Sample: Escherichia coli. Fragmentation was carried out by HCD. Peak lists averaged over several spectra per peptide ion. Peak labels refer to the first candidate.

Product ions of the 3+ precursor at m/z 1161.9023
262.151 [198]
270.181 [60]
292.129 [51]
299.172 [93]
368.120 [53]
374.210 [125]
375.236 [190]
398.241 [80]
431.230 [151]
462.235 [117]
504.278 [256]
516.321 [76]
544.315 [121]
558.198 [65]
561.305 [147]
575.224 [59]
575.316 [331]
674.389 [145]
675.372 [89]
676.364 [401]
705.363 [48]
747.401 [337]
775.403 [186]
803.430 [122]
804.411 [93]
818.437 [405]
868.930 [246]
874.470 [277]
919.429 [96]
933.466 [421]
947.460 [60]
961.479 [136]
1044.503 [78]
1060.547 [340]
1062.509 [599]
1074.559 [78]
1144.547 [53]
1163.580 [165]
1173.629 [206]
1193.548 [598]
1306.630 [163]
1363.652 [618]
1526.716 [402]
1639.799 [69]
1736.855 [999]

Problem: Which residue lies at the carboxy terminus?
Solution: Arginine, i.e. R.

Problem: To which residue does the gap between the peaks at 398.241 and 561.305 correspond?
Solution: Here the gap is 163.064, a match for tyrosine (Y) with its residue mass of 163.063.

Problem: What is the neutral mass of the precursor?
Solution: 3482.685 Da, which is the difference m/z − 1.00728 multiplied by 3.

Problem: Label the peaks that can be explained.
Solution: {"y2": 262.151, "b3": 270.181, "internal-QY": 292.129, "internal-AVQ": 299.172, "internal-PIY": 374.210, "y3": 375.236, "b4": 398.241, "internal-PIYG": 431.230, "internal-AVQY": 462.235, "y4": 504.278, "internal-PIYGL": 544.315, "b5": 561.305, "y5": 575.316, "b6": 674.389, "y6": 676.364, "y7": 747.401, "b7": 803.430, "y8": 818.437, "y16^2": 868.930, "b8": 874.470, "y9": 933.466, "y10-H2O": 1044.503, "b9": 1060.547, "y10": 1062.509, "b10": 1173.629, "y11": 1193.548, "y12": 1306.630, "y13": 1363.652, "y14": 1526.716, "y15": 1639.799, "y16": 1736.855}

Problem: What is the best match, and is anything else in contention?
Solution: VAVQYIEAWISGNGC(cam)VPIYGLMEDAATAEISR (confident)

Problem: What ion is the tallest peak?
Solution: You are looking at y16 at m/z 1736.855, which corresponds to the last 16 residues (PIYGLMEDAATAEISR), charge 1+.

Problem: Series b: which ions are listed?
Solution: b3, b4, b5, b6, b7, b8, b9 and b10.